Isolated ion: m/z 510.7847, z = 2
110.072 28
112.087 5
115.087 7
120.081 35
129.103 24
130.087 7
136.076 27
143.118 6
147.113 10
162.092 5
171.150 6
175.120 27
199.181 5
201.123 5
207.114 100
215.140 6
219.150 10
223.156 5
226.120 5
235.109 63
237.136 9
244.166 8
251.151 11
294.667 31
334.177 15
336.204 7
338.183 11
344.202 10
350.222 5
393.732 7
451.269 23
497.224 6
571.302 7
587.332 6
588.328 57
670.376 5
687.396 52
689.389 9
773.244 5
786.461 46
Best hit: SFVVHLYR (high, 99%)
Mods: none | Chemical formula: C49H73N13O11 | Error: -0.4 ppm | Intensity explained: 82% | Bonds covered: 6 of 7 | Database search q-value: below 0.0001 | Stretches of unproven order: S1-F2
Peak identities: 110.07: immonium H, 112.09: immonium R-NH3, 120.08: immonium F, 136.08: immonium Y, 175.12: y1, 207.11: a2, 223.16: int. HL-CO, 235.11: b2, 237.14: int. VH, 251.15: int. HL, 294.67: y4++, 334.18: b3, 336.20: int. VVH, 338.18: y2, 344.20: y5++, 350.22: int. VHL, 393.73: y6++, 451.27: y3, 571.30: y4-NH3, 588.33: y4, 670.38: y5-NH3, 687.40: y5, 786.46: y6

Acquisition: Proteins were cut into peptides with trypsin. Fragmentation | HCD.